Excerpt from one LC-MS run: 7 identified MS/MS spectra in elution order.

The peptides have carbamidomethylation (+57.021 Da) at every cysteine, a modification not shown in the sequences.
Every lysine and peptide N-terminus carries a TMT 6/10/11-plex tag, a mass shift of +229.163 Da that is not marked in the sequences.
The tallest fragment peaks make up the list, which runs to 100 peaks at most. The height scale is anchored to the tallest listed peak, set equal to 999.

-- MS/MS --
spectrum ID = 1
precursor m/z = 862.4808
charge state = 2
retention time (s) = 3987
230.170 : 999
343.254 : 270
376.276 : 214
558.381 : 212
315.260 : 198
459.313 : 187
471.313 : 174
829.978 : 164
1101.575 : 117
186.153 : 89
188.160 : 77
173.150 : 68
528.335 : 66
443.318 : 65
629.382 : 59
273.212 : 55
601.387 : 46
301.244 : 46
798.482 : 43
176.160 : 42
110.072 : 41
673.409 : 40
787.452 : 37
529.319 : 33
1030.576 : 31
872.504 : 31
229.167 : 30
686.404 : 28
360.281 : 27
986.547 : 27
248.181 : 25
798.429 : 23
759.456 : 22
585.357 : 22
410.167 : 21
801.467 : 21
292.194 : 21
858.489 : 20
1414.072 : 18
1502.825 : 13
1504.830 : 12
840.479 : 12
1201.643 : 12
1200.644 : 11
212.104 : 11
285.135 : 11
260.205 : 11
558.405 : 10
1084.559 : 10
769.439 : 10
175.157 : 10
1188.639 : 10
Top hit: LQGTGTAQDVM[Oxidation]K via the M+1 peak
Est. probability: 0.99
Bonds covered: 11 of 11
From protein: Glycerol-3-phosphate dehydrogenase [NAD(+)] (EHUX00137_LOCUS27925, A0A7S3WNR7)
Neutral mass: 1722.947 Da (M+1 peak)
What each peak is:
mz,ion
376.276,y1
343.254,b1
471.313,b2
528.335,b3
629.382,b4
686.404,b5
787.452,b6
858.489,b7
986.547,b8
1101.575,b9
1200.644,b10
459.313,y2-CH4SO
558.381,y3-CH4SO
673.409,y4-CH4SO
801.467,y5-CH4SO
872.504,y6-CH4SO
1030.576,y8-CH4SO
1188.639,y10-CH4SO
769.439,b6-H2O
840.479,b7-H2O
315.260,a1
443.318,a2
601.387,a4
759.456,a6
829.978,parent-CH4SO++
230.170,cleaved tag
1201.643,b10 isotope

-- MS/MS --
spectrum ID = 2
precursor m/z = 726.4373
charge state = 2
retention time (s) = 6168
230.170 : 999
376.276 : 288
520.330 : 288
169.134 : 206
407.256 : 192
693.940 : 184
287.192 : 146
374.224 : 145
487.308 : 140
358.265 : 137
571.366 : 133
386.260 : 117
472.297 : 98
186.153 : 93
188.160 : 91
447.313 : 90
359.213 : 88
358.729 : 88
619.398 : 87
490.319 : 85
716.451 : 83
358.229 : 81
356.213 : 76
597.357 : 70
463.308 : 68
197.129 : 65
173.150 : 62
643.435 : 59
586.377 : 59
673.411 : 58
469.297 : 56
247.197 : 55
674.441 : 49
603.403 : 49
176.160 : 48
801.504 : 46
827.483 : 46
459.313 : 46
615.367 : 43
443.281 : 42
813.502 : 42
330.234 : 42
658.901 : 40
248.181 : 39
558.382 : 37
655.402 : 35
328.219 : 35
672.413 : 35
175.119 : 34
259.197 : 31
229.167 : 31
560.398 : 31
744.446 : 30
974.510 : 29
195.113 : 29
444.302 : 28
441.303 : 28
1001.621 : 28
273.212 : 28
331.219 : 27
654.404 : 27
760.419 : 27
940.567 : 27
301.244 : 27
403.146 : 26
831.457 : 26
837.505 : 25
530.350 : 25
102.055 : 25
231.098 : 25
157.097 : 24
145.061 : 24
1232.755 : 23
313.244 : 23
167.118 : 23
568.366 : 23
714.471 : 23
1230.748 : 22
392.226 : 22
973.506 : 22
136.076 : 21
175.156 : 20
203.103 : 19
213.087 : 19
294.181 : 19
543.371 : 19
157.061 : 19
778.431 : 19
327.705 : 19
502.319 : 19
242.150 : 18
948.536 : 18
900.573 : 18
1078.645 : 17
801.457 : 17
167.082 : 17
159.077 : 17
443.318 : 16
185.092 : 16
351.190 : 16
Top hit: GVTVSAM[Oxidation]LAK via the M+1 peak
Est. probability: 0.90
Bonds covered: 9 of 9
From protein: Dihydrolipoamide acetyltransferase component of pyruvate dehydrogenase complex (EMIHUDRAFT_448908, R1DWX5)
Neutral mass: 1450.860 Da (M+1 peak)
What each peak is:
mz,ion
376.276,y1
447.313,y2
560.398,y3
287.192,b1
386.260,b2
487.308,b3
586.377,b4
673.411,b5
744.446,b6
543.371,y3-NH3
643.435,y4-CH4SO
714.471,y5-CH4SO
801.504,y6-CH4SO
900.573,y7-CH4SO
1001.621,y8-CH4SO
469.297,b3-H2O
568.366,b4-H2O
655.402,b5-H2O
827.483,b7-CH4SO
940.567,b8-CH4SO
259.197,a1
358.265,a2
459.313,a3
558.382,a4
716.451,a6
693.940,parent-CH4SO++
230.170,cleaved tag

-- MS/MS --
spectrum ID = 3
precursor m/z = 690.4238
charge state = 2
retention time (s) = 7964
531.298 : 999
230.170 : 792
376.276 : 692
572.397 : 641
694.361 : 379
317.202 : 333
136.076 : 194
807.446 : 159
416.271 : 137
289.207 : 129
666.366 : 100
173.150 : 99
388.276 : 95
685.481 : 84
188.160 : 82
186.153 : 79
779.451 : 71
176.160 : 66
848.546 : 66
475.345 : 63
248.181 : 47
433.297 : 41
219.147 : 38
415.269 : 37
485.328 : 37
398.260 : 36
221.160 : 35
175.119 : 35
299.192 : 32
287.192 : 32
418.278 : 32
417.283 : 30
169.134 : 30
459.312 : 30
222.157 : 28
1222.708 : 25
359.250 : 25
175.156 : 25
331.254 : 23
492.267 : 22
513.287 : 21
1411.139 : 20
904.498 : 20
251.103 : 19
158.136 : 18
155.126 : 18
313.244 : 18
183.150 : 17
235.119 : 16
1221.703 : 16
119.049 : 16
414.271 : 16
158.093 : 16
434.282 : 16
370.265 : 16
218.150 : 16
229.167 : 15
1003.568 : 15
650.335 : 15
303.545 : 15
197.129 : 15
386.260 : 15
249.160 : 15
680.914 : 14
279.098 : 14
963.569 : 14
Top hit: SVDYLPVK via the M+1 peak
Est. probability: 0.99
Bonds covered: 7 of 7
Neutral mass: 1378.833 Da (M+1 peak)
What each peak is:
mz,ion
376.276,y1
475.345,y2
572.397,y3
685.481,y4
848.546,y5
963.569,y6
317.202,b1
416.271,b2
531.298,b3
694.361,b4
807.446,b5
904.498,b6
1003.568,b7
359.250,y1-NH3
398.260,b2-H2O
513.287,b3-H2O
289.207,a1
388.276,a2
666.366,a4
779.451,a5
680.914,parent-H2O++
169.134,PV-CO internal
197.129,PV internal
251.103,DY-CO internal
279.098,DY internal
136.076,imm(Y)
230.170,cleaved tag

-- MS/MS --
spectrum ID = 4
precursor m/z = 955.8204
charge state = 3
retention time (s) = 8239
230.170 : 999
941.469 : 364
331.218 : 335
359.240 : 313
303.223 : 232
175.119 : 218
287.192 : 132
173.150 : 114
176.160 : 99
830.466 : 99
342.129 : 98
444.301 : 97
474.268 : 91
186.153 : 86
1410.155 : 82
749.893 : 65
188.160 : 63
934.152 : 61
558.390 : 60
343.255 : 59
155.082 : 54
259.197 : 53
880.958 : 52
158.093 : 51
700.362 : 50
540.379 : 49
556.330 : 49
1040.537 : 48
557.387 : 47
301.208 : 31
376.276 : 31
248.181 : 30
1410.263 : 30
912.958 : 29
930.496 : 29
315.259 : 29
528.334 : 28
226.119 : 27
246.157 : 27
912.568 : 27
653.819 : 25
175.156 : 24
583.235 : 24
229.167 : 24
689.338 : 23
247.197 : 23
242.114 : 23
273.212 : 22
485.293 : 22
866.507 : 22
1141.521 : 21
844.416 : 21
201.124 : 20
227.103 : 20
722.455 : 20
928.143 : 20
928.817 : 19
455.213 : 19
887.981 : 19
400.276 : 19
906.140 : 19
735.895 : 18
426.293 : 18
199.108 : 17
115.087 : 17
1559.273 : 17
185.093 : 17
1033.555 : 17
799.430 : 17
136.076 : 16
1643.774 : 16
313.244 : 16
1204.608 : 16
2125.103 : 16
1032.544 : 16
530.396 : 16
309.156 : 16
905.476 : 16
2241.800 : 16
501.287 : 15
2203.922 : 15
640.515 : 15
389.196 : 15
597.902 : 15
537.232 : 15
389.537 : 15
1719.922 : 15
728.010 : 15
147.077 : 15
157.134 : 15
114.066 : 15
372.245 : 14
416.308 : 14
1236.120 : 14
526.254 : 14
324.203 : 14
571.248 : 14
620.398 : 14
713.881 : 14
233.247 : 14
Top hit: TPGAM[Oxidation]EEEDKVYVPGSPEDLAR via the M+1 peak
Est. probability: 0.99
Bonds covered: 13 of 21
From protein: Uncharacterized protein (EHUX00137_LOCUS28371, A0A7S3SX66)
Neutral mass: 2864.439 Da (M+1 peak)
What each peak is:
mz,ion
175.119,y1
246.157,y2
359.240,y3
474.268,y4
700.362,y6
844.416,y8
941.469,y9
1040.537,y10
830.466,y13++
887.981,y14++
331.218,b1
485.293,b3
556.330,b4
912.958,b12++
158.093,y1-NH3
1141.521,b9-CH4SO
303.223,a1
400.276,a2
528.334,a4
934.152,parent-CH4SO+++
226.119,PGA internal
242.114,PGS internal
342.129,PED internal
455.213,PEDL internal
526.254,PEDLA internal
583.235,PGSPED internal
620.398,KVY internal
136.076,imm(Y)
230.170,cleaved tag

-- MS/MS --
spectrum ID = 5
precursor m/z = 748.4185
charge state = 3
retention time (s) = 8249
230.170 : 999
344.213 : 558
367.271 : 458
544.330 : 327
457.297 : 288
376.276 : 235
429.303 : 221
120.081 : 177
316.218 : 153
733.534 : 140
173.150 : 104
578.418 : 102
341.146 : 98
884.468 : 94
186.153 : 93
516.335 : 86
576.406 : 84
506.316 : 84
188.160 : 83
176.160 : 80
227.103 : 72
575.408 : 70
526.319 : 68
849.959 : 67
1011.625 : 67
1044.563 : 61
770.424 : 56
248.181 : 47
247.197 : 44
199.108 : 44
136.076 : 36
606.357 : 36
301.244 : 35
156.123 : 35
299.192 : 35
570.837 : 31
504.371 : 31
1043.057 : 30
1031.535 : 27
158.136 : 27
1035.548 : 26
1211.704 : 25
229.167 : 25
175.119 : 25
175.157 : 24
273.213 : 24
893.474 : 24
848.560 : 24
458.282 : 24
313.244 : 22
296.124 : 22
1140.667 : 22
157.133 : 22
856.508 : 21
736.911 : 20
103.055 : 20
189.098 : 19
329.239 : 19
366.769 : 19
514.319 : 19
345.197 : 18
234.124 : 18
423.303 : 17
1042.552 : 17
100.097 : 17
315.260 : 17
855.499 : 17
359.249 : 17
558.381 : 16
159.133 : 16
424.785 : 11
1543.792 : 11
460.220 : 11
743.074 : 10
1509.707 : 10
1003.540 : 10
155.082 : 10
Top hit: NLSPENFAEYDKK via the M+1 peak
Est. probability: 0.99
Bonds covered: 11 of 12
Neutral mass: 2242.234 Da (M+1 peak)
What each peak is:
mz,ion
376.276,y1
733.534,y2
367.271,y2++
848.560,y3
424.785,y3++
1011.625,y4
506.316,y4++
1140.667,y5
570.837,y5++
1211.704,y6
606.357,y6++
736.911,y8++
849.959,y10++
893.474,y11++
344.213,b1
457.297,b2
544.330,b3
770.424,b5
884.468,b6
1031.535,b7
1509.707,b11
359.249,y1-NH3
526.319,b3-H2O
316.218,a1
429.303,a2
516.335,a3
1003.540,a7
199.108,PE-CO internal
227.103,PE internal
341.146,PEN internal
120.081,imm(F)
136.076,imm(Y)
230.170,cleaved tag

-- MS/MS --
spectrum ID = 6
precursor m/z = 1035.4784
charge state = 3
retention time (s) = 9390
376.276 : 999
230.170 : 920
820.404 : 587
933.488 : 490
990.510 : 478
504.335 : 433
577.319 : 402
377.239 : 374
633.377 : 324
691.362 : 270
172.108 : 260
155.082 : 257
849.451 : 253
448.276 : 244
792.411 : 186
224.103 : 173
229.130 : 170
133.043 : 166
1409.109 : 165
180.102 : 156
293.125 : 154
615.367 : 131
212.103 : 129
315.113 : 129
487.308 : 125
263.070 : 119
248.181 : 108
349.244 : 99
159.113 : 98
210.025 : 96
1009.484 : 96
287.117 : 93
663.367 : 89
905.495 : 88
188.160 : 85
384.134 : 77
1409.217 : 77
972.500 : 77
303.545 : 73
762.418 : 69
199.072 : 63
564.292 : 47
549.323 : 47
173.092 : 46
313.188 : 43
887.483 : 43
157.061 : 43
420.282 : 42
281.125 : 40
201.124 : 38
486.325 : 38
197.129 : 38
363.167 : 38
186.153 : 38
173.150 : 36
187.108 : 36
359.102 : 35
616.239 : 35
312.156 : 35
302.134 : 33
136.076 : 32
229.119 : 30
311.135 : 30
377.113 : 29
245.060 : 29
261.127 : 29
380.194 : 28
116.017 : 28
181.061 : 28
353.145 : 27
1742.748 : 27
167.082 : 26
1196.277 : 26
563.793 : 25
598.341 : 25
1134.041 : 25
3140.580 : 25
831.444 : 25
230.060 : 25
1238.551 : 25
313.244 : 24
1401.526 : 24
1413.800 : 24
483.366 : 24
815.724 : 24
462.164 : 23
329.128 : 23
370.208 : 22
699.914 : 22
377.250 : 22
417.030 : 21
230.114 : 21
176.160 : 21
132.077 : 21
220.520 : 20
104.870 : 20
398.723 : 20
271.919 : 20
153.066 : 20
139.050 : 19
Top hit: FAENELGPGCSVDLM[Oxidation]DNCSEEQK via the M+1 peak
Est. probability: 0.90
Runners-up: FAENELGP[Oxidation]GCSVDLMDNCSEEQK via the M+1 peak, 0.05
Bonds covered: 14 of 22
Neutral mass: 3103.413 Da (M+1 peak)
What each peak is under the best match:
mz,ion
376.276,y1
504.335,y2
633.377,y3
762.418,y4
849.451,y5
1009.484,y6
1238.551,y8
377.239,b1
448.276,b2
577.319,b3
691.362,b4
820.404,b5
933.488,b6
990.510,b7
486.325,y2-H2O
487.308,y2-NH3
615.367,y3-H2O
831.444,y5-H2O
972.500,b7-H2O
349.244,a1
420.282,a2
549.323,a3
663.367,a4
792.411,a5
905.495,a6
155.082,GP internal
159.113,SV-CO internal
187.108,SV internal
201.124,DL-CO internal
212.103,GPG internal
229.119,DL internal
261.127,LM[Oxidation] internal
263.070,M[Oxidation]D internal
302.134,SVD internal
315.113,PGC internal
377.113,M[Oxidation]DN internal
462.164,CSVD internal
616.239,PGCSVD internal
133.043,imm(C(cam))
230.170,cleaved tag

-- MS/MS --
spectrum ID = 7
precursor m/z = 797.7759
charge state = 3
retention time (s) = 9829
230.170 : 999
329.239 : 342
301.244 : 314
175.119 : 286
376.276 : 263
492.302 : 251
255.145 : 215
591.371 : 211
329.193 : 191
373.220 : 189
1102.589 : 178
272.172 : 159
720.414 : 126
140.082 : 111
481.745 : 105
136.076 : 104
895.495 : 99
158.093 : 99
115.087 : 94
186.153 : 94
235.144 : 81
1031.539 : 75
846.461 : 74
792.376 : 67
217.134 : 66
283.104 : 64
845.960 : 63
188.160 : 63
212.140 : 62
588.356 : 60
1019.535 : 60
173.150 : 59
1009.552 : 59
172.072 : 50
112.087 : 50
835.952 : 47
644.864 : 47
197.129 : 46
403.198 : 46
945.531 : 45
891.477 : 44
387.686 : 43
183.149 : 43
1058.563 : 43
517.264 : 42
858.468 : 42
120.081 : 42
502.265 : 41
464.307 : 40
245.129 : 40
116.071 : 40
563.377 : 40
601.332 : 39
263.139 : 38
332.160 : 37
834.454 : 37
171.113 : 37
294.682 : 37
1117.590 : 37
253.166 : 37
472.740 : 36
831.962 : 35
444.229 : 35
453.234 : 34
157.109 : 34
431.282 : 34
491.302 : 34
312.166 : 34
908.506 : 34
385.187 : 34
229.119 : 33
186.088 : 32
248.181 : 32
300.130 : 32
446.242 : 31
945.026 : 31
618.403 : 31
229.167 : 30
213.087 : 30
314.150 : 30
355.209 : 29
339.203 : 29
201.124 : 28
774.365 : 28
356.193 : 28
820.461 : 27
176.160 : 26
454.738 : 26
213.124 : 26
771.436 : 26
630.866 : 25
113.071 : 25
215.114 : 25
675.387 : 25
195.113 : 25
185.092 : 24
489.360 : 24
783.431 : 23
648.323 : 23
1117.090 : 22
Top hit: VYVENGQLRPFSAVVETPR via the M+1 peak
Est. probability: 0.99
Bonds covered: 16 of 18
Neutral mass: 2390.306 Da (M+1 peak)
What each peak is:
mz,ion
175.119,y1
272.172,y2
373.220,y3
502.265,y4
601.332,y5
771.436,y7
858.468,y8
1102.589,y10
835.952,y15++
1031.539,y18++
329.239,b1
492.302,b2
591.371,b3
720.414,b4
834.454,b5
891.477,b6
1019.535,b7
644.864,b9++
845.960,b13++
895.495,b14++
945.026,b15++
1009.552,b16++
157.109,y1-H2O
158.093,y1-NH3
255.145,y2-NH3
355.209,y3-H2O
356.193,y3-NH3
301.244,a1
464.307,a2
563.377,a3
171.113,AV internal
172.072,NG internal
186.088,GQ internal
201.124,VE-CO internal
217.134,PF-CO internal
229.119,VE internal
235.144,YV-CO internal
245.129,PF internal
263.139,YV internal
300.130,NGQ internal
314.150,PFS-H2O internal
332.160,PFS internal
403.198,PFSA internal
112.087,imm(R-NH3)
120.081,imm(F)
136.076,imm(Y)
230.170,cleaved tag
846.461,b13++ isotope
945.531,b15++ isotope

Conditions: The sample under study is from Emiliania huxleyi. The proteins had been digested by trypsin. Instrument used: Q Exactive HF. Fragmentation used: HCD.